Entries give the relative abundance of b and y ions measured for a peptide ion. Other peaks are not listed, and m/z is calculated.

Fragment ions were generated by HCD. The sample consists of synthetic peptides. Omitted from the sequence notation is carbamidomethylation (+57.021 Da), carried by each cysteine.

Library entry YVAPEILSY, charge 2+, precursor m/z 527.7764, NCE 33
182.08	999	y1
263.14	162	b2
269.11	734	y2
334.18	77	b3
382.20	20	y3
495.28	17	y4
560.27	143	b5
673.36	217	b6
721.38	23	y6
786.44	26	b7
873.47	65	b8

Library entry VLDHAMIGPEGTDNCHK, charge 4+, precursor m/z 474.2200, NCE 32
147.11	159	y1
213.16	68	b2
225.10	82	y5³⁺
233.13	27	b4²⁺
268.64	43	b5²⁺
279.63	114	y4²⁺
284.17	204	y2
334.17	23	b6²⁺
337.14	64	y5²⁺
353.15	318	y9³⁺
372.16	43	y10³⁺
387.66	125	y6²⁺
416.17	348	y7²⁺
444.20	138	y3
465.25	113	b4
480.70	171	y8²⁺
522.90	119	y14³⁺
529.22	776	y9²⁺
536.28	561	b5
557.73	685	y10²⁺
558.25	679	y4
560.78	23	b11²⁺
561.24	107	y15³⁺
598.93	125	y16³⁺
614.27	143	y11²⁺
667.32	623	b6
673.27	422	y5
679.79	37	y12²⁺
715.31	27	y13²⁺
774.32	265	y6
780.41	77	b7
783.84	17	y14²⁺
831.34	999	y7
837.43	160	b8
960.38	339	y8
1057.44	89	y9
1114.46	115	y10
1227.54	20	y11

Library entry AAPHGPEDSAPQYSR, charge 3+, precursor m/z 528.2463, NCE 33
143.08	86	b2
175.12	80	y1
240.13	39	b3
262.15	22	y2
325.67	710	y5²⁺
361.19	18	y6²⁺
377.19	46	b4
388.17	26	b8²⁺
425.21	218	y3
431.69	60	b9²⁺
434.21	53	b5
467.21	22	b10²⁺
553.27	241	y4
650.33	999	y5
660.31	50	b7
672.30	44	y12²⁺
775.34	58	b8
862.37	128	b9
933.41	100	b10

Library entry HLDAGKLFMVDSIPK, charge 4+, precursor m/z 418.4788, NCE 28
147.11	365	y1
219.11	82	b4²⁺
244.17	999	y2
251.15	223	b2
280.16	30	y5²⁺
357.25	93	y3
366.18	66	b3
368.21	22	b7²⁺
437.21	53	b4
441.75	439	b8²⁺
444.28	137	y4
494.24	62	b5
507.27	167	b9²⁺
556.80	27	b10²⁺
559.31	427	y5
614.31	22	b11²⁺
622.33	112	b6
658.38	96	y6
735.41	34	b7

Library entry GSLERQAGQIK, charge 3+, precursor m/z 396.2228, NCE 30
145.06	189	b2
147.11	372	y1
260.20	144	y2
400.74	207	y7²⁺
445.28	147	y4
465.26	999	y8²⁺
516.31	84	y5
521.80	785	y9²⁺
543.29	15	b5
565.32	27	y10²⁺

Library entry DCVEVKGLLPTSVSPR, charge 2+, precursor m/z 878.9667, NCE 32
175.12	25	y1
272.17	54	y2
276.06	446	b2
359.20	82	y3
375.13	342	b3
458.27	20	y4
504.18	639	b4
545.30	35	y5
577.85	166	y11²⁺
603.24	134	b5
627.38	75	y12²⁺
646.35	28	y6
691.90	53	y13²⁺
731.34	16	b6
741.44	53	y14²⁺
743.40	722	y7
788.36	85	b7
821.45	109	y15²⁺
856.49	317	y8
901.44	100	b8
969.57	154	y9
1014.53	77	b9
1026.59	999	y10
1111.58	5	b10
1154.69	546	y11
1253.76	176	y12
1382.80	132	y13
1398.73	7	b13
1481.87	22	y14
1485.76	10	b14

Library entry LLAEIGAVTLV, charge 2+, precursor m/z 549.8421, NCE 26
118.09	296	y1
227.18	120	b2
332.22	151	y3
668.40	216	b7
767.47	999	b8
868.51	519	b9
872.51	118	y9
981.60	227	b10